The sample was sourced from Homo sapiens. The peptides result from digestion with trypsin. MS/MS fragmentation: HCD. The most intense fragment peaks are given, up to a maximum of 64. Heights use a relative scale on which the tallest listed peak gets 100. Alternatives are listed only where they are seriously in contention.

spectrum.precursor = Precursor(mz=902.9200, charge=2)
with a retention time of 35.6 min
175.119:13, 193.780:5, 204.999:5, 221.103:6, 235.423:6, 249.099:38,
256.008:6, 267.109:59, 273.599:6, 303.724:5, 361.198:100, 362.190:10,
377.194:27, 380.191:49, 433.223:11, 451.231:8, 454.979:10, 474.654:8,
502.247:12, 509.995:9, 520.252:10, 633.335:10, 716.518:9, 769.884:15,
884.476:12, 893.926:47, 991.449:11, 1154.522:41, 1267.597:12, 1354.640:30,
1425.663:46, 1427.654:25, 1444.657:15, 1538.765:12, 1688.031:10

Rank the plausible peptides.
Q[Deamidated]HLASIYEKEEDWR
Match probability: 0.90
Close rivals: none in contention

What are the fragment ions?
y1 +R 175.12
y2 +W 361.20
y7 991.45
y8 +Y 1154.52
y9 +I 1267.60
y10 +S 1354.64
y11 +A 1425.66
y12 +L 1538.77
y12 2+ 769.88
b2 +Q[Deamidated]H 267.11
b3 +L 380.19
b4 +A 451.23
b12 1444.66
b2-H2O 249.10
b4-H2O 433.22
b5-H2O 520.25
b6-H2O 633.34
b12-NH3 1427.65
precursor-H2O 2+ 893.93

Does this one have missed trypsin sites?
The count is 1, after K9.

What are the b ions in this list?
b2, b3, b4 and b12.